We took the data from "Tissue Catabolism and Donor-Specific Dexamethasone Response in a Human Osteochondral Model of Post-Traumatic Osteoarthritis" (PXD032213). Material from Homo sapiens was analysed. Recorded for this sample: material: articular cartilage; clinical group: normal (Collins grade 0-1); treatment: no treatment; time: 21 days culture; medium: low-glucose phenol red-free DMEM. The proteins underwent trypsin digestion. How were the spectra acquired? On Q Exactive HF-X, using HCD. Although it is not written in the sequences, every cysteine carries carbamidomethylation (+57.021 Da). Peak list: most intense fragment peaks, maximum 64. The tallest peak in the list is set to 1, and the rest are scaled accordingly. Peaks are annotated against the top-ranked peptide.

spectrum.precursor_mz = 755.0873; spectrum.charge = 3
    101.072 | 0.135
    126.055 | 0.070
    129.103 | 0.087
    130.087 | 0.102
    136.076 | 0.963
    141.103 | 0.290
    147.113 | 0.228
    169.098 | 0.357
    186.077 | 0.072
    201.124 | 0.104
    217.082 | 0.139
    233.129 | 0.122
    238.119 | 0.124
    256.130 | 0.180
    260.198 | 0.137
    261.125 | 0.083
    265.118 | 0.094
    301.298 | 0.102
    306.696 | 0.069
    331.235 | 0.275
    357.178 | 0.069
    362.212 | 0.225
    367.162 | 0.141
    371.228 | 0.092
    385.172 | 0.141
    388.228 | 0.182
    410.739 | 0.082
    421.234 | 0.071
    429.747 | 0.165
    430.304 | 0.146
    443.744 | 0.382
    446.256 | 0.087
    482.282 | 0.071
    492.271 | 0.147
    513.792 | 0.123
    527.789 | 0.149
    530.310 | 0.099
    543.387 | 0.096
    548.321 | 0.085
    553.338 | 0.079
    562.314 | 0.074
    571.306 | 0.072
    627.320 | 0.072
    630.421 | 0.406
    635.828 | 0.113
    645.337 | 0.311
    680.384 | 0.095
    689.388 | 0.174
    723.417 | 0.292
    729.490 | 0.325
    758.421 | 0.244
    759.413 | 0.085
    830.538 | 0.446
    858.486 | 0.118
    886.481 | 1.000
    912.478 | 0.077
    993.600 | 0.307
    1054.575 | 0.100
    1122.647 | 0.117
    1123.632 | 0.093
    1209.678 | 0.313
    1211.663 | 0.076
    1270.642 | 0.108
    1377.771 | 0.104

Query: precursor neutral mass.
The m/z less the proton mass (1.00728), all multiplied by 3, is 2262.240 Da.

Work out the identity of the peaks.
147.11 -> y1+ +K, 260.20 -> y2+ +I, 331.24 -> y3+ +A, 430.30 -> y4+ +V, 543.39 -> y5+ +L, 630.42 -> y6+ +S, 729.49 -> y7+ +V, 830.54 -> y8+ +T, 993.60 -> y9+ +Y, 1122.65 -> y10+ +E, 1209.68 -> y11+ +S, 1377.77 -> y13+ +PA, 689.39 -> y13++, 261.13 -> b2+ +YP, 530.31 -> b4+ +LR, 645.34 -> b5+ +N(deam), 758.42 -> b6+ +L, 886.48 -> b7+ +Q, 443.74 -> b7++, 492.27 -> b8++ +P, 1054.58 -> b9+ +A, 527.79 -> b9++, 571.31 -> b10++ +S, 1270.64 -> b11+ +E, 635.83 -> b11++, 129.10 -> y1-H2O+, 130.09 -> y1-NH3+, 680.38 -> y13-H2O++, 233.13 -> a2+, 858.49 -> a7+, 141.10 -> int PA-CO, 169.10 -> int PA, 201.12 -> int TV, 217.08 -> int SE, 238.12 -> int PAS-H2O, 256.13 -> int PAS, 265.12 -> int YT, 357.18 -> int N(deam)LQ, 371.23 -> int SLVA, 385.17 -> int PASE, 723.42 -> int PLRN(deam)LQ, 101.07 -> Imm-Q, 136.08 -> Imm-Y

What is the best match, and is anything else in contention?
YPLRN(deam)LQPASEYTVSLVAIK (prob. 0.99)